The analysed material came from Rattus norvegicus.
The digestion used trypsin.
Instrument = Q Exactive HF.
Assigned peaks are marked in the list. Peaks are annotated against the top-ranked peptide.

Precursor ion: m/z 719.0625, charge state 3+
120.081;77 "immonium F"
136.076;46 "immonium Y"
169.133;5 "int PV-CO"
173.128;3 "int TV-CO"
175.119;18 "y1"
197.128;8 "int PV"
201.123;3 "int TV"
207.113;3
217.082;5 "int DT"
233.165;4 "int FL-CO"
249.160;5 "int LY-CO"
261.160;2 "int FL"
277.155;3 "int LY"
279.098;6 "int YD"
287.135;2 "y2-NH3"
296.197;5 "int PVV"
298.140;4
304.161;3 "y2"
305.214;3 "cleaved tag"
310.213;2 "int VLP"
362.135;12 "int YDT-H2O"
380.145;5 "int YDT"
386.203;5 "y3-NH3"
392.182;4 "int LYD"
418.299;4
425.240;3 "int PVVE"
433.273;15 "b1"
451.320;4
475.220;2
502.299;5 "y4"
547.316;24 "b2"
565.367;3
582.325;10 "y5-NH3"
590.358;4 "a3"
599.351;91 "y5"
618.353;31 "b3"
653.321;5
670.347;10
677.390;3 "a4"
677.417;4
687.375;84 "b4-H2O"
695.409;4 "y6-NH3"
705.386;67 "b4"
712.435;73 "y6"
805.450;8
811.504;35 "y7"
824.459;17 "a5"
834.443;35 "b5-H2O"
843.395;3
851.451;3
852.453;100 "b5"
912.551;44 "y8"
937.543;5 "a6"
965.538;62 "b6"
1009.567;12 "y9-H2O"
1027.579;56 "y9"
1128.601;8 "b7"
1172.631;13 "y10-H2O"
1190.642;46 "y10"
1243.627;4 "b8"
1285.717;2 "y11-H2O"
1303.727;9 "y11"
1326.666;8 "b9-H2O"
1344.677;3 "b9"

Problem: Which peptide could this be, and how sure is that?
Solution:
1. [+304.2071]-QNASFLYDTVLPVVER, probability 0.99

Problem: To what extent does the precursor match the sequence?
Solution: Calc. m/z 719.0621, error +0.5 ppm.

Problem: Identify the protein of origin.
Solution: Exocyst complex component 8 (Exoc8, O54924), residues 667 to 682.

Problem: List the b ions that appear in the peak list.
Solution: b1, b2, b3, b4, b5, b6, b7, b8 and b9.